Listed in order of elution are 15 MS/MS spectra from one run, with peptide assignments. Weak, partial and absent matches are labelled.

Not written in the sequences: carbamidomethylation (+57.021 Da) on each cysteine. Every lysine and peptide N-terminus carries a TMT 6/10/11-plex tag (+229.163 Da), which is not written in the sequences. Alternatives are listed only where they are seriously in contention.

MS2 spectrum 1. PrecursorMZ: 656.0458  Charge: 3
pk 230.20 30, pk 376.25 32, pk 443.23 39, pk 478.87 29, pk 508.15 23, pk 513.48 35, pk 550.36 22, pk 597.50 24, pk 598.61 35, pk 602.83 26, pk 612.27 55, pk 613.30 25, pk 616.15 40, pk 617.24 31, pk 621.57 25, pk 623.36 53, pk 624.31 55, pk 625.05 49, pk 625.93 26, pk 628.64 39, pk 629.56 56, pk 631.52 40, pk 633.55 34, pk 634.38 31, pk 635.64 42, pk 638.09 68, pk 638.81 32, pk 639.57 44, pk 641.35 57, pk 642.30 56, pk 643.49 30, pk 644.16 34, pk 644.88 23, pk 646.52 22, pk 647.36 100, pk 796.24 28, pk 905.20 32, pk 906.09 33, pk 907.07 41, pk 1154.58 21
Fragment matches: 376.25: y1 +K; 513.48: y2 +H; 641.35: y3 +Q; 508.15: y12+++; 478.87: b7++; 796.24: b13++; 623.36: y3-H2O
Leading candidate: SQLQQAAALNAQHK, 60%

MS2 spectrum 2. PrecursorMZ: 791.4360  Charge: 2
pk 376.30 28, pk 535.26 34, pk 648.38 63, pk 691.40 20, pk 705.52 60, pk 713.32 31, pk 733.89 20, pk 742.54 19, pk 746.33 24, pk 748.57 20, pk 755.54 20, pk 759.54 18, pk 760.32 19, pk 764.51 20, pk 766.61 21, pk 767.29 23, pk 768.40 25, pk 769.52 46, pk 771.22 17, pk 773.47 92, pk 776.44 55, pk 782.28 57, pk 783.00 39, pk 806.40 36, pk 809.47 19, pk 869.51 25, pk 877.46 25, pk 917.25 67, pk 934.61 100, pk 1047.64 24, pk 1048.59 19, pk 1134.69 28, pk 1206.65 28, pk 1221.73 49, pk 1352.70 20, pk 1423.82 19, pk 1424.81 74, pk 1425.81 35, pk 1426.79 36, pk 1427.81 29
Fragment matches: 376.30: y1 +K; 806.40: y6; 877.46: y7 +A; 934.61: y8 +G; 1047.64: y9 +L; 1134.69: y10 +S; 1221.73: y11 +S; 535.26: b3 +MSS; 705.52: b5 +LG; 776.44: b6 +A; 1048.59: b9 +GTN; 1206.65: b11 +SA; 648.38: y4 or b4; 782.28: precursor-H2O++
Leading candidate: MSSLGAGTNSAK, 99%

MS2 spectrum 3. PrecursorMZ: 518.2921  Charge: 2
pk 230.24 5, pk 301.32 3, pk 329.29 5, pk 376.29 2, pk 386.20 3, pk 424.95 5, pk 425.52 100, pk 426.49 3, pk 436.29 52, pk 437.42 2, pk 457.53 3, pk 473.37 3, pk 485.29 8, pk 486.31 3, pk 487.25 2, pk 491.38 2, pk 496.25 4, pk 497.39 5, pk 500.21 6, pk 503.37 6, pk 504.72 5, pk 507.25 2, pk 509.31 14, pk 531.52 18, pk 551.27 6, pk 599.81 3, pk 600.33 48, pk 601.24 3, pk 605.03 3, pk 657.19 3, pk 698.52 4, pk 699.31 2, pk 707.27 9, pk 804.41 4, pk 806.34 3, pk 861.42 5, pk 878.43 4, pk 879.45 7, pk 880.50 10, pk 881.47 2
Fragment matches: 436.29: y3 +NFR; 507.25: y4 +A; 707.27: y6 +EA; 329.29: b1 +V; 600.33: b4 +EAA; 861.42: b6 +NF; 301.32: a1; 509.31: precursor-H2O++; 437.42: y3 13C; 601.24: b4 13C
Leading candidate: VEAANFR, 80%

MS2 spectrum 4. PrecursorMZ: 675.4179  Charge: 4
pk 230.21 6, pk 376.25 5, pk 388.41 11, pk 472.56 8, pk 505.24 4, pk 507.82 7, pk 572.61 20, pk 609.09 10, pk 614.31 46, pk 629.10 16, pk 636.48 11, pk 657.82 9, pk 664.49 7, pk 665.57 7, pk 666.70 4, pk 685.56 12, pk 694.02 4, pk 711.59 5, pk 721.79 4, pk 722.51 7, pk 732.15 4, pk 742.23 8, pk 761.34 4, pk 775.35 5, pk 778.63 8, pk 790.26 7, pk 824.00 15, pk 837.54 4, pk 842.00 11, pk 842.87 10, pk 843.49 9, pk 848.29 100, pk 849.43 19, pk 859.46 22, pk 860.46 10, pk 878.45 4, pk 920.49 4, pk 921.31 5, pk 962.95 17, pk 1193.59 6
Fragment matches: 376.25: y1 +K; 505.24: y2 +E; 859.46: y5 +PQE; 609.09: y6++ +K; 665.57: y7++ +I; 778.63: y9++ +IL; 843.49: y10++ +E; 878.45: y11++ +A; 962.95: y13++ +PA; 761.34: y14+++ +K; 790.26: y15+++ +S; 388.41: b3++ +TSK; 472.56: b5++ +PA; 507.82: b6++ +A; 572.61: b7++ +E; 629.10: b8++ +I; 685.56: b9++ +L; 742.23: b10++ +I; 920.49: b11++ +K; 614.31: b11+++; 860.46: y5 13C
Leading candidate: TSKPAAEILIKPQEEK, 99%

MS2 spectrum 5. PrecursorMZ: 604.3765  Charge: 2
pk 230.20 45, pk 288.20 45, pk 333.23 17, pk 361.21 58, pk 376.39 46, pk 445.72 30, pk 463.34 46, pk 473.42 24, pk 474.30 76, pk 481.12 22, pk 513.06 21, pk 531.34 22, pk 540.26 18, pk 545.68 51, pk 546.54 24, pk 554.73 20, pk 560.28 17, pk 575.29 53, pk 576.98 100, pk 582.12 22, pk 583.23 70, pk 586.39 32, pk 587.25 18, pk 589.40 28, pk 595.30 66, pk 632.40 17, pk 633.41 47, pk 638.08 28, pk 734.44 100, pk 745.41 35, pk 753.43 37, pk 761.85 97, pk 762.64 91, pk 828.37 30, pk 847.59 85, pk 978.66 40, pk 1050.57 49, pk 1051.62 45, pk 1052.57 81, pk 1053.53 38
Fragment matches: 376.39: y1 +K; 463.34: y2 +S; 633.41: y4 +GL; 734.44: y5 +T; 847.59: y6 +I; 361.21: b1 +M; 474.30: b2 +I; 575.29: b3 +T; 632.40: b4 +G; 745.41: b5 +L; 333.23: a1; 595.30: precursor-H2O++
Leading candidate: MITGLSK, 99%

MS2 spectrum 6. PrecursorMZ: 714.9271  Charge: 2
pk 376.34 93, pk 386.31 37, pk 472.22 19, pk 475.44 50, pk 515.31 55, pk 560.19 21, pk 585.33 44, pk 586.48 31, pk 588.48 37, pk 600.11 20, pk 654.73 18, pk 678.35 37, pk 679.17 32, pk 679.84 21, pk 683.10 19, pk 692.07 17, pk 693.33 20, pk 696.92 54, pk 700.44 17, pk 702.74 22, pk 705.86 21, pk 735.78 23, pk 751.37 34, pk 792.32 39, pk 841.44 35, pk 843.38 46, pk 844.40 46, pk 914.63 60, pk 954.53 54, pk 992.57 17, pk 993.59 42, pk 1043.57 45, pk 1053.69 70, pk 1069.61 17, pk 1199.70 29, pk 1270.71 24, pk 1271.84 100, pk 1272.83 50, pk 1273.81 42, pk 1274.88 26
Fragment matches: 376.34: y1 +K; 475.44: y2 +V; 588.48: y3 +L; 751.37: y4 +Y; 914.63: y5 +Y; 1043.57: y6 +E; 386.31: b2 +GV; 515.31: b3 +E; 678.35: b4 +Y; 841.44: b5 +Y; 954.53: b6 +L; 1053.69: b7 +V; 705.86: precursor-H2O++
Leading candidate: GVEYYLVK, 99%

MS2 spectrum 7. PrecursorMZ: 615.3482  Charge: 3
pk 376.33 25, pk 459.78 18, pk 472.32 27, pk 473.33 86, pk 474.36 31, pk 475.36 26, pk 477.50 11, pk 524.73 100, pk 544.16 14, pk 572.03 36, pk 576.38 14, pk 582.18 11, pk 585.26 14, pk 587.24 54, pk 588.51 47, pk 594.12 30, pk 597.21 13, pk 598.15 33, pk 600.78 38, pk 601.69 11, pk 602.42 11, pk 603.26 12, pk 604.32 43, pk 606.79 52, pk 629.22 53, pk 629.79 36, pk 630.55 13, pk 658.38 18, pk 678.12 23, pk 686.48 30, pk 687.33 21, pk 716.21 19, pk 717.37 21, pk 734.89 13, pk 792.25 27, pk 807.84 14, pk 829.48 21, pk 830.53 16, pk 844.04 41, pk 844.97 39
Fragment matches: 376.33: y1 +K; 473.33: y2 +P; 587.24: y3 +N; 658.38: y4 +A; 472.32: b2 +EI; 829.48: b5 +PFI; 594.12: b8++ +NDQ; 629.22: b9++ +A; 686.48: b10++ +N; 474.36: y2 13C
Leading candidate: EIPFINDQANPK, 99%

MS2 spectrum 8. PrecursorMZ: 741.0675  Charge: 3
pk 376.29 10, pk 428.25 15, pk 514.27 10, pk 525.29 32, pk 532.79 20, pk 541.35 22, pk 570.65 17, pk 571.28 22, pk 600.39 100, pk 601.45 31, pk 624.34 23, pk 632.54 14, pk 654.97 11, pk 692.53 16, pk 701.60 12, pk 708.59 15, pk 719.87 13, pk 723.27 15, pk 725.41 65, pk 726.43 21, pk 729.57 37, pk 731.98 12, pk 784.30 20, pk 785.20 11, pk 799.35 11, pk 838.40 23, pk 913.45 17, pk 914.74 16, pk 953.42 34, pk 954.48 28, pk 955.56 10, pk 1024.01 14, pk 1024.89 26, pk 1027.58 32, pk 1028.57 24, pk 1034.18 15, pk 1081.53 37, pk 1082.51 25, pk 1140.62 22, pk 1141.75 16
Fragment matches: 525.29: y4; 624.34: y5 +V; 725.41: y6 +T; 838.40: y7 +I; 953.42: y8 +D; 1081.53: y9 +Q; 654.97: y11++ +NI; 719.87: y12++ +E; 600.39: b3 +AWI; 784.30: b5 +PS; 913.45: b6 +E; 1027.58: b7 +N; 1140.62: b8 +I; 571.28: b8++; 692.53: b10++ +QD; 799.35: b12++ +IT; 1024.01: b16++; 541.35: y9++ or y14+++; 601.45: b3 13C; 726.43: y6 13C; 785.20: b5 13C; 1028.57: b7 13C; 1082.51: y9 13C; 1141.75: b8 13C
Leading candidate: AWIPSENIQDITVNVHR, 99%

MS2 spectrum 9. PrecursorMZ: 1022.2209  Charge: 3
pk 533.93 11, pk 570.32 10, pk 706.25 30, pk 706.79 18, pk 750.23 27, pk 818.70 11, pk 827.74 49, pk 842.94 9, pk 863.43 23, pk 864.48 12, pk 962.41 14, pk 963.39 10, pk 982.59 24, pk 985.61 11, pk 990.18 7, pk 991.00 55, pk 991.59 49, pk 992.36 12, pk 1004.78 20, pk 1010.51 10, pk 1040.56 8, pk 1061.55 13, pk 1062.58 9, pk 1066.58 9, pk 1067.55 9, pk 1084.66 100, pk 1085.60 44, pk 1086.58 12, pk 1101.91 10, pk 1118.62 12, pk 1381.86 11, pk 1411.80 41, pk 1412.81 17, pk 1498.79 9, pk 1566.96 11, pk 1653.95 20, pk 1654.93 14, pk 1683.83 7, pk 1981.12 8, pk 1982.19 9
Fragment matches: 863.43: y8; 962.41: y9 +V; 1061.55: y10 +V; 1411.80: y14; 706.25: y14++; 1498.79: y15 +S; 750.23: y15++; 1683.83: y17 +GQ; 1981.12: y20 +PSL; 991.00: y20++; 1040.56: y21++ +V; 985.61: b7; 1084.66: b8 +V; 1381.86: b11 +PSL; 1566.96: b13 +GQ; 1653.95: b14 +S; 827.74: b14++; 1101.91: b20++; 1066.58: b8-H2O; 818.70: b14-H2O++; 864.48: y8 13C; 963.39: y9 13C; 1062.58: y10 13C; 1085.60: b8 13C; 1412.81: y14 13C; 1654.93: b14 13C; 1982.19: y20 13C
Leading candidate: LVNTLNTVPSLGQSPGPVVVSNNSSAQR, 90%

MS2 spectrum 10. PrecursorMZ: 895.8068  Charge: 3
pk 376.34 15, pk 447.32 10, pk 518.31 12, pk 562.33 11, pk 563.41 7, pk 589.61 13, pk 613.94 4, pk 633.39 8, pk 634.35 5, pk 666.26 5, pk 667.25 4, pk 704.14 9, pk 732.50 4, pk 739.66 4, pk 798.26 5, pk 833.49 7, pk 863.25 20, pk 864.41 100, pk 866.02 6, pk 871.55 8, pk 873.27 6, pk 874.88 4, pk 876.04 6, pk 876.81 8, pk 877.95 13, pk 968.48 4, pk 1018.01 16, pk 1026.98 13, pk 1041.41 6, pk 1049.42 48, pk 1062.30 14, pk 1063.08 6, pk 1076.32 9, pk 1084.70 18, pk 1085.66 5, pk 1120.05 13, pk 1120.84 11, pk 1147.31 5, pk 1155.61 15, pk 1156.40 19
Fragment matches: 376.34: y1 +K; 447.32: y2 +A; 518.31: y3 +A; 1049.42: b17++; 1084.70: b18++ +A; 1120.05: b19++ +A; 833.49: b13-H2O++; 1155.61: b8 or b20++
Leading candidate: QQLEEALNAAQEEEGNLAAAK, 90%

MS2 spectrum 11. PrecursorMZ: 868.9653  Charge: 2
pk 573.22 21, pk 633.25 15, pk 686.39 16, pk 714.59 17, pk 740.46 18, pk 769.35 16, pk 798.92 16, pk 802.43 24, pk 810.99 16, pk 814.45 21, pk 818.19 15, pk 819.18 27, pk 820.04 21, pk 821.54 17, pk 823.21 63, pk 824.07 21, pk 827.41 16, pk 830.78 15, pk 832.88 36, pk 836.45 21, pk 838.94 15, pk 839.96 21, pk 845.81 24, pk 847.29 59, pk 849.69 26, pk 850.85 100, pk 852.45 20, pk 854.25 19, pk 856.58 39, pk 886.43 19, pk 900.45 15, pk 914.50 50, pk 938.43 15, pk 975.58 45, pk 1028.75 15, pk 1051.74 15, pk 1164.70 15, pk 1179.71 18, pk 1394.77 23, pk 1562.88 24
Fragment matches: 823.21: y6; 938.43: y7 +D; 1164.70: y9 +LL; 1394.77: y11 +TE; 573.22: b3 +LTE; 686.39: b4 +L; 914.50: b6 +LD; 1562.88: b11; 824.07: y6 13C
Leading candidate: LTELLDLYQEDR, 99%

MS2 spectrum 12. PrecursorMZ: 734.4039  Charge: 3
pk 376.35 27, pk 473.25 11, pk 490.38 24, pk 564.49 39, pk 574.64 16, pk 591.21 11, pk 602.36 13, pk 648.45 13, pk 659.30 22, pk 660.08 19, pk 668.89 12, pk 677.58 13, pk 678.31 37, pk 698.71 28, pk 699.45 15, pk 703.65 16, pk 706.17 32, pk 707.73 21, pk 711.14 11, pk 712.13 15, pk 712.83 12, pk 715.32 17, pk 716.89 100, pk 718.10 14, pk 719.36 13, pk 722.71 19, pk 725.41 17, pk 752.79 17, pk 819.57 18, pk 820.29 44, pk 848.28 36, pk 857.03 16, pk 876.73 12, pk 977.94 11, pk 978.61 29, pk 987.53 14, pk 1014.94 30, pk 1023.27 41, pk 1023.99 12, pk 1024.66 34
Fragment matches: 376.35: y1 +K; 490.38: y2 +N; 819.57: y5 +DLT; 978.61: b7; 648.45: b10++ +LGF
Leading candidate: GMVFSINLGFSDLTNK, 90%

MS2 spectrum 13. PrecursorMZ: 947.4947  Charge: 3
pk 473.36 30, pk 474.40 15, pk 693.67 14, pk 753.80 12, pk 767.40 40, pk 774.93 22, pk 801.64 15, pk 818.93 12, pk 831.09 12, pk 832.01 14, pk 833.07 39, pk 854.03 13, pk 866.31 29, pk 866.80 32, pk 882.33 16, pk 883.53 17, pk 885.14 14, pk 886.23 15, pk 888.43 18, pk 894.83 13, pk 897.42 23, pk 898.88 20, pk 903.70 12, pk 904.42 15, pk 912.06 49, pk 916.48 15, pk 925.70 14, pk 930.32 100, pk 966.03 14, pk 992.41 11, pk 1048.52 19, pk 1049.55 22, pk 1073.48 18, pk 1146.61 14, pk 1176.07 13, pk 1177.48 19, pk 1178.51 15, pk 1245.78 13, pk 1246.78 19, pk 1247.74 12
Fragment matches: 473.36: y2 +PK; 1048.52: y7; 1177.48: y8 +E; 1146.61: b8; 1245.78: b9 +V; 897.42: b14++; 925.70: b15++ +G; 916.48: b15-H2O++; 1178.51: y8 13C
Leading candidate: IIPEISTYVGTFLEGCQDDPK, 90%

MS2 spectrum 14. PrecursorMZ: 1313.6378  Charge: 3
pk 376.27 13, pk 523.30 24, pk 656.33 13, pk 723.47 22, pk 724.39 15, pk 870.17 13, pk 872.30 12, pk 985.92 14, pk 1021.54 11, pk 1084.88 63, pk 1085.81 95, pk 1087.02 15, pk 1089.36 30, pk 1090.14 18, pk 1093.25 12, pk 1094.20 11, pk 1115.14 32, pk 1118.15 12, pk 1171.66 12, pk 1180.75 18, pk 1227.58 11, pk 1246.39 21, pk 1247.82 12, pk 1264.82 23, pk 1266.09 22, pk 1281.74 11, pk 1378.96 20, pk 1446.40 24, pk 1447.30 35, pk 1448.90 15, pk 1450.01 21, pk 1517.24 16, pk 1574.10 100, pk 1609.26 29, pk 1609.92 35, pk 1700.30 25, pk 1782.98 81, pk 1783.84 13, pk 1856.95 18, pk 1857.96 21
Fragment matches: 376.27: y1 +K; 523.30: y2 +F; 723.47: y4 +SL; 1021.54: y7 +NLA; 1264.82: y9 +DQ; 1448.90: y11 +AL; 656.33: b5; 1856.95: b16; 1115.14: b20++; 1180.75: b21++ +M; 1246.39: b22++ +M; 1281.74: b23++ +A; 1247.82: y9-NH3; 1171.66: b21-H2O++; 1227.58: b11 or y20++; 1857.96: b16 13C
Leading candidate: AGNALGGVDNEEEEELGDEAMMALDQNLASLFK, 90%

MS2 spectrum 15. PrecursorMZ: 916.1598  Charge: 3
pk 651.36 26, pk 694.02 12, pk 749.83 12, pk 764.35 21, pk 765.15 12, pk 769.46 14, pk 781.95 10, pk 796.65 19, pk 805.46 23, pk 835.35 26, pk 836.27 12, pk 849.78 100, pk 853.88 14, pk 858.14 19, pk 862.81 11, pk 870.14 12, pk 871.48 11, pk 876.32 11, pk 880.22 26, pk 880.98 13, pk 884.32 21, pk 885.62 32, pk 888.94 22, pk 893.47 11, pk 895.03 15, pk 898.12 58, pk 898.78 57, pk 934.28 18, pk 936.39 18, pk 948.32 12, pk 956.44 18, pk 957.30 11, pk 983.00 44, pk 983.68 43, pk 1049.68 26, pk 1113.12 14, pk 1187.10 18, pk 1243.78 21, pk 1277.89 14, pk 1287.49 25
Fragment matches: 651.36: y5; 764.35: y6 +L; 835.35: y7 +A; 936.39: y8 +T; 888.94: y16++; 749.83: b11++; 849.78: b13++ +QA; 956.44: b15++ +LT; 1113.12: b18++ +ALE; 1187.10: b19++ +M[Oxidation]; 983.00: b16-H2O++; 765.15: y6 13C; 836.27: y7 13C
Leading candidate: LQVIQCIDVAEQALTALEM[Oxidation]LSR, 90%

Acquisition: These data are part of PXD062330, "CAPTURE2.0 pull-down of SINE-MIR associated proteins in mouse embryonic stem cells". Sample species: Mus musculus. The study asks which proteins associate with MIR (a SINE transposable element family) in mouse embryonic stem cells. Cell lines expressing biotinylated dCas9 with MIR-targeting sgRNAs were used for CAPTURE2.0 biotin pull-down, and the captured proteins were quantified by TMT-labelled mass spectrometry, with the conditions multiplexed in one run. Conditions of this sample: strain: embryonic stem cells; material: cells; extract: CAPTURE2.0 biotin pull-down (biotinylated dCas9 with MIR-targeting sgRNAs). Proteins were cut into peptides with trypsin. These are CID spectra acquired on Orbitrap Eclipse. Expect fragment mass errors of up to 0.5 m/z.